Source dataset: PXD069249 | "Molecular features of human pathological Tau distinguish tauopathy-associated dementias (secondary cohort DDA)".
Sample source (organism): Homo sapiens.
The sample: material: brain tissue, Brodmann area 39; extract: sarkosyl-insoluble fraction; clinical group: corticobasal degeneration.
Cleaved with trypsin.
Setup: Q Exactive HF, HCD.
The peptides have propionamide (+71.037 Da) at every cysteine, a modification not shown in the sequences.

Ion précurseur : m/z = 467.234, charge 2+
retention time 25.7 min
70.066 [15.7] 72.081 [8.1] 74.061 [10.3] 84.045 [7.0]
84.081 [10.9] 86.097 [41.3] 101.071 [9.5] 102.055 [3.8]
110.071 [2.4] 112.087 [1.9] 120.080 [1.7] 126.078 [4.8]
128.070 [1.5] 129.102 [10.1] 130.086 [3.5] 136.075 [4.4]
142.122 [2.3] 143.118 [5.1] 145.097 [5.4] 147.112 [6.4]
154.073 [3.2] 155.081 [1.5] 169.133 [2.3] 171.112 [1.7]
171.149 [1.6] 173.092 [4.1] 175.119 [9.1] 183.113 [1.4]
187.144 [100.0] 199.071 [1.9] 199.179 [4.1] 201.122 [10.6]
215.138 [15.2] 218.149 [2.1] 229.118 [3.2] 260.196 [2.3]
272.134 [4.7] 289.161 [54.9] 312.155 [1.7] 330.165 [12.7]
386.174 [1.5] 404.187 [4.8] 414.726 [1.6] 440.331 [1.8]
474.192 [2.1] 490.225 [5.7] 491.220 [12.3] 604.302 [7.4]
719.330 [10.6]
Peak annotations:
a1 74.061
imm L/I 86.097
imm R-NH3 112.087
y1 175.119
int. IS-H2O 183.113
a2 187.144
int. IS 201.122
b2 215.138
int. LD 229.118
y2-NH3 272.134
y2 289.161
b3-H2O 312.155
b3 330.165
y3-H2O 386.174
y3 404.187
y4-NH3 474.192
y4 491.220
y5 604.302
y6 719.330
Hits: {"TLDISN[+0.9840]NR": 0.99}
Modifications: deamidation on N6
Formula: C37H64N12O16
Theoretical neutral mass: 932.4563 Da
Intensity explained: 69%
Cleavages seen: 6 of 7
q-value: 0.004
Species: Homo sapiens
Measured neutral mass: 932.453 Da
Order not fixed by the main ion series: T1-L2